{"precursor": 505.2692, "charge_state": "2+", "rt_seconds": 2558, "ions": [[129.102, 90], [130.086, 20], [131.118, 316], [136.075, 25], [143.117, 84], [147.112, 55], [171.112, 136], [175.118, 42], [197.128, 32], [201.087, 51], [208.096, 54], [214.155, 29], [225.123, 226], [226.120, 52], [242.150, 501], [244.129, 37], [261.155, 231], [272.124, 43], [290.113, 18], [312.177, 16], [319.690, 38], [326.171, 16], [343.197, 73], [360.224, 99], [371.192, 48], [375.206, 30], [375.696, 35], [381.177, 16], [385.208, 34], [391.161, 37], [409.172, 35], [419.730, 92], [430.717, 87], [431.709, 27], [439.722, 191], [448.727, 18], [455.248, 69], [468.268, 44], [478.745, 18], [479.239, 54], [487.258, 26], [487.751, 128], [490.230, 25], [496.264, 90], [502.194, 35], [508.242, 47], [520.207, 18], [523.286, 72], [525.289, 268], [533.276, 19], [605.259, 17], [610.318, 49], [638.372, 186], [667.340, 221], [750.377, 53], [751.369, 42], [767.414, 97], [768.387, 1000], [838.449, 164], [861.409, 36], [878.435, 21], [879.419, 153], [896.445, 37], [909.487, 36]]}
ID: LQTGSYVNK (almost certain)
Molecular formula: C44H72N12O15
Theoretical neutral mass: 1008.5240 Da
Precursor error: -0.2 ppm
Bonds covered: 8 of 8
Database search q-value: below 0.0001
Precursor neutral mass: 1008.524 Da
Fragment ions: y1-H2O = 129.102, y1-NH3 = 130.086, imm Y = 136.075, y1 = 147.112, a2 = 214.155, b2-NH3 = 225.123, b2 = 242.150, y2-NH3 = 244.129, y2 = 261.155, b3-NH3 = 326.171, b3 = 343.197, y3 = 360.224, y7-H2O^2+ = 375.696, TGSY internal = 409.172, y8-H2O^2+ = 439.722, y8^2+ = 448.727, precursor-H2O^2+ = 496.264, y4 = 523.286, y5 = 610.318, y6 = 667.340, y7-H2O = 750.377, y7 = 768.387, y8-H2O = 878.435, y8-NH3 = 879.419, y8 = 896.445
Probably mixed in: VAAELGGVHR, charge 2, m/z 504.78; its peaks: b2 = 171.112, y1 = 175.118, y2 = 312.177, b4 = 371.192, y4 = 468.268, y5 = 525.289, y6 = 638.372, y7 = 767.414, y8 = 838.449, y9 = 909.487

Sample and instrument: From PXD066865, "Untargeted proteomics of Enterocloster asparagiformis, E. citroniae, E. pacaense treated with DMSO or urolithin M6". The sample: material: cell lysate; treatment: vehicle (DMSO); time: 4 h. The proteins had been digested by trypsin. Mass spectrometer used: Orbitrap Fusion.